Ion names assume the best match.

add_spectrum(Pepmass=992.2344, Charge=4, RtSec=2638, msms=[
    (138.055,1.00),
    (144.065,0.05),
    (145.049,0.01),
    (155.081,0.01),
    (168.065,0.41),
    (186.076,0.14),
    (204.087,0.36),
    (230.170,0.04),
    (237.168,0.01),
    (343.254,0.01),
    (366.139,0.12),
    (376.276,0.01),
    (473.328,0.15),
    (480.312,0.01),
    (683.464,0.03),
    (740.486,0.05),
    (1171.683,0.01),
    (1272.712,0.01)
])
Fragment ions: none
Candidate: unidentified

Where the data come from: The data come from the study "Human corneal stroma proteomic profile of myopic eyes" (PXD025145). Source species: Homo sapiens. Conditions of this sample: run type: fraction series; material: corneal stroma tissue (surgical lenticule); clinical group: myopia; tmt channels: low myopia (3 pools) and high myopia (3 pools); fraction: fraction 11. Digestion: trypsin. Mass spectrometer Q Exactive, fragmentation HCD.